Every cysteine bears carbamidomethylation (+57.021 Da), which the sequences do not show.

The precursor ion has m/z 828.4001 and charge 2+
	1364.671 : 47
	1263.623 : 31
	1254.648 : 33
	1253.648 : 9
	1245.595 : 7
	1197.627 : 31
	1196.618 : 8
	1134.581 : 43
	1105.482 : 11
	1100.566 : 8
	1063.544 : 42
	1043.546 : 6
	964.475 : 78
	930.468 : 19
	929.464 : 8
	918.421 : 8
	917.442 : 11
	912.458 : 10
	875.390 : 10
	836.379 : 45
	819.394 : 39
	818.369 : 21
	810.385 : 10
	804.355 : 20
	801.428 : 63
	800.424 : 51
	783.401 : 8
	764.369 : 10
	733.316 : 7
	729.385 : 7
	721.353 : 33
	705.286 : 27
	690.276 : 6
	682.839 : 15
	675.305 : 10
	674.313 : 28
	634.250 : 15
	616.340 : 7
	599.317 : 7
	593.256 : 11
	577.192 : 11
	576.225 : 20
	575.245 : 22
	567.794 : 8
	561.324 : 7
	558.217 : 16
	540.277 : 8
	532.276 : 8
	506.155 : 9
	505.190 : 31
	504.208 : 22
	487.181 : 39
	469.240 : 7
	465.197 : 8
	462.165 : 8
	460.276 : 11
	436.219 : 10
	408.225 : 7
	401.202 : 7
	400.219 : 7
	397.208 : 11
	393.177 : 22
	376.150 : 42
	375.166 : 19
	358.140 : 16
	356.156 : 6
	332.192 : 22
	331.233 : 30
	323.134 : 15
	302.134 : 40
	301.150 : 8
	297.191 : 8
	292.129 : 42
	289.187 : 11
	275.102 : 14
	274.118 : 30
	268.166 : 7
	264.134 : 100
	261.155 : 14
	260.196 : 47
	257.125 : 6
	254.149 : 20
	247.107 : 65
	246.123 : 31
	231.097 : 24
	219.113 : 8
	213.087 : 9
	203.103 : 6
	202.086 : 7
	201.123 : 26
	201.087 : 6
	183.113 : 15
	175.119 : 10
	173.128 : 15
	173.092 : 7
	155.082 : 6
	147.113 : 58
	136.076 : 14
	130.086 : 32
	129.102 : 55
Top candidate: QYTEAVKDCTEALK
Confidence in the match: 0.99
Modified residues: only the fixed ones
Calculated monoisotopic mass: 1654.7872 Da
Precursor mass error: -1.0 ppm
Explained intensity: 60%
Source protein: Mitochondrial import receptor subunit TOM34 (TOMM34, Q15785)
Ion assignments: 147.113 = y1, 260.196 = y2, 331.233 = y3, 460.276 = y4, 561.324 = y5, 721.353 = y6, 836.379 = y7, 964.475 = y8, 1063.544 = y9, 532.276 = y9(2+), 1134.581 = y10, 567.794 = y10(2+), 1263.623 = y11, 1364.671 = y12, 682.839 = y12(2+), 764.369 = y13(2+), 292.129 = b2, 393.177 = b3, 593.256 = b5, 129.102 = y1-H2O, 130.086 = y1-NH3, 818.369 = y7-H2O, 274.118 = b2-H2O, 275.102 = b2-NH3, 375.166 = b3-H2O, 376.150 = b3-NH3, 504.208 = b4-H2O, 505.190 = b4-NH3, 575.245 = b5-H2O, 576.225 = b5-NH3, 674.313 = b6-H2O, 917.442 = b8-H2O, 918.421 = b8-NH3, 264.134 = a2, 819.394 = prec-H2O(2+), 173.092 = EA-CO internal, 201.087 = EA internal, 203.103 = TE-CO internal, 213.087 = TE-H2O internal, 231.097 = TE internal, 302.134 = TEA internal, 401.202 = TEAV internal, 462.165 = CTEA internal, 465.197 = YTEA internal, 506.155 = DCTE internal, 136.076 = immonium Y

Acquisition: The sample material stems from Homo sapiens. Sample conditions: clinical group: histologically normal; time: adult; material: testis; extract: basic reversed-phase peptide fractionation; method: basic reversed-phase fractionation, LTQ Orbitrap Elite; fraction: 22. Digestion was done with trypsin. Fragmented by HCD.